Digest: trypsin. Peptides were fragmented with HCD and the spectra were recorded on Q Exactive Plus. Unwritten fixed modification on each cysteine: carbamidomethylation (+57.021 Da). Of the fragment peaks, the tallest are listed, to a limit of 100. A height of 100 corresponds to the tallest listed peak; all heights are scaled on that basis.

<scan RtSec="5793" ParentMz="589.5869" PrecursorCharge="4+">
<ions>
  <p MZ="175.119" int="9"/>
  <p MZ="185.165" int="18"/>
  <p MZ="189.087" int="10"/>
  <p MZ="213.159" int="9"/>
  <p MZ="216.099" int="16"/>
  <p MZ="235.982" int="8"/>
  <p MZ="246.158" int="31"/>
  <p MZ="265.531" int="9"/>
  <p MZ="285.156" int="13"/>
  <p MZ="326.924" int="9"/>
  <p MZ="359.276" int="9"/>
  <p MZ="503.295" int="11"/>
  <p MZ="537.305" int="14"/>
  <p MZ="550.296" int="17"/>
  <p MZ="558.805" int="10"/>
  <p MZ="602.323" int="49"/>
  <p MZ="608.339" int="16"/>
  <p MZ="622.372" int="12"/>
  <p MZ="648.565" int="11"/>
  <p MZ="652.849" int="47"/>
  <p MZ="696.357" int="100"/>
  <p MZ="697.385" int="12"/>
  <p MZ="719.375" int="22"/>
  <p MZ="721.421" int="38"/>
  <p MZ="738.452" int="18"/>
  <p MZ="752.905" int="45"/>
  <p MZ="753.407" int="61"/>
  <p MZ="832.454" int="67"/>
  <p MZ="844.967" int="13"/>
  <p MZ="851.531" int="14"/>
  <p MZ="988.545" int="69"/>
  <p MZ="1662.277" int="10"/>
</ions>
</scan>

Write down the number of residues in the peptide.
Number of residues: 23.

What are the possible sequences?
VLNGLGIAIISTSQGVLTDKEAR
Match confidence: near certain
Also possible: none close

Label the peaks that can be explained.
175.12 -> y1, 246.16 -> y2, 503.30 -> y4, 719.38 -> y6, 832.45 -> y7, 988.55 -> y9, 558.81 -> y10^2, 602.32 -> y11^2, 652.85 -> y12^2, 696.36 -> y13^2, 752.91 -> y14^2, 844.97 -> y16^2, 213.16 -> b2, 738.45 -> b8, 851.53 -> b9, 550.30 -> y10-NH3^2, 537.31 -> b6-NH3, 721.42 -> b8-NH3, 185.17 -> a2, 189.09 -> int. ST, 216.10 -> int. SQ, 285.16 -> int. LNG, 753.41 -> y14^2 13C

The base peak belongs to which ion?
m/z 696.357, ion y13^2, the last 13 residues (STSQGVLTDKEAR), charge 2+.